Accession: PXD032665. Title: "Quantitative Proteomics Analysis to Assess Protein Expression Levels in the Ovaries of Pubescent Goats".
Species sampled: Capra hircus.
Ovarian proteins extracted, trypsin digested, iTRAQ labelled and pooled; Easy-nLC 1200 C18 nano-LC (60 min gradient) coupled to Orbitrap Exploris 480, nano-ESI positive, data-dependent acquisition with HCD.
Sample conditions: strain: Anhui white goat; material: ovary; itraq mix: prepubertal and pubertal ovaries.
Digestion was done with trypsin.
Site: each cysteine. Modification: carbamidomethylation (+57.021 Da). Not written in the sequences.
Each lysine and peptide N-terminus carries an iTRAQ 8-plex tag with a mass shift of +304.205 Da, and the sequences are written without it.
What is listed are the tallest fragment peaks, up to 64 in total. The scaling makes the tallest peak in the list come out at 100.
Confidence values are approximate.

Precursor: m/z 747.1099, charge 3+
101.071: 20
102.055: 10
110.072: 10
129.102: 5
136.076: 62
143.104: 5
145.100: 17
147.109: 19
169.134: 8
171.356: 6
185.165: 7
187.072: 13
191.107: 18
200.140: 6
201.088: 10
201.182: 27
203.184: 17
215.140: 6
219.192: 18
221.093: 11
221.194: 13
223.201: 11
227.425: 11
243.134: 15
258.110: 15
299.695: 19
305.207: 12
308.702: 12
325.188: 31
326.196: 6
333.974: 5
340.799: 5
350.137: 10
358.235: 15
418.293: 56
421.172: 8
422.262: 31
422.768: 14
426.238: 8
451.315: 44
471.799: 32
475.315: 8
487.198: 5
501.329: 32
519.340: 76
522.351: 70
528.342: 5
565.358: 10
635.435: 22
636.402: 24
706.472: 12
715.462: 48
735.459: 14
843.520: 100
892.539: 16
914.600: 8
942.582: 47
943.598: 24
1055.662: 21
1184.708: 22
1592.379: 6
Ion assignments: Q immonium (101.071) | E immonium (102.055) | Y immonium (136.076) | LE internal (243.134) | b1 (418.293) | YGEA internal (421.172) | y1 (451.315) | b2-H2O (501.329) | b2 (519.340) | y2 (522.351) | y3 (635.435) | y4 (706.472) | b4 (715.462) | b5 (843.520) | y6 (892.539) | b6 (942.582) | b7 (1055.662) | b8 (1184.708)
Rank 1: LTPVQVLEYGEAIAK
Probability: 0.99
Close rivals: none found
Modified residues: only the fixed ones
Formula: C89[13C]14H171N23[15N]2O29
Error: -0.3 ppm
Share of listed intensity explained: 55%
Precursor neutral mass: 2238.308 Da